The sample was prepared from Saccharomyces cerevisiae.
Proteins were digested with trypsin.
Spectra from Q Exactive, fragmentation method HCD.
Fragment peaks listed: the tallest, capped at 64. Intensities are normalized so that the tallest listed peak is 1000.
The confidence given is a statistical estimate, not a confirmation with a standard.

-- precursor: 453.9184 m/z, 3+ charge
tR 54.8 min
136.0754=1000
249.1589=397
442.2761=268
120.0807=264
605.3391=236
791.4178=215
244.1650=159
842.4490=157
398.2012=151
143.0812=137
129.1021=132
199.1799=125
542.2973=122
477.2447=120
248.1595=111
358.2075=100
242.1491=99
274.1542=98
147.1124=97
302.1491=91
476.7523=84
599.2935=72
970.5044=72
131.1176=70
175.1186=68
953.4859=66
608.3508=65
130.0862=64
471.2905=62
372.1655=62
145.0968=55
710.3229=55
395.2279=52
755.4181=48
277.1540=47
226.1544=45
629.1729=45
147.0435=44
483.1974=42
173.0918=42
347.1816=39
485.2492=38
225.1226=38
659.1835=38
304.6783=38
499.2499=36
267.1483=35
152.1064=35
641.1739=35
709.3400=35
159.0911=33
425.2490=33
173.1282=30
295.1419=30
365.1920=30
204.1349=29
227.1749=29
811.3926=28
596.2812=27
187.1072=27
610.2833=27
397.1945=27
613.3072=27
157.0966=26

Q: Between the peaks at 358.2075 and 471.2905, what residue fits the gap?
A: Subtraction gives 113.0830, which matches the residue mass of leucine or isoleucine (L/I) (113.0841).

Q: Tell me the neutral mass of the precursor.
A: 1358.733 Da, i.e. (m/z − 1.00728) × 3.

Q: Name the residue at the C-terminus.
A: Lysine (K)

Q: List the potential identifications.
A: YLIQSFHLNPK (0.99)

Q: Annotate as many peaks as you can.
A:
ion	m/z
imm Y	136.0754
a2	249.1589
imm F	120.0807
y2	244.1650
y7	842.4490
y1-H2O	129.1021
internal-LI-CO	199.1799
y9++	542.2973
y8-NH3++	477.2447
y3	358.2075
internal-IQ	242.1491
y1	147.1124
y8-H2O++	476.7523
y8	970.5044
y8-NH3	953.4859
y5	608.3508
y1-NH3	130.0862
y4	471.2905
internal-SFH	372.1655
y6	755.4181
b2	277.1540
y2-H2O	226.1544
internal-SFHL	485.2492
y5++	304.6783
internal-HLN	365.1920
internal-LI	227.1749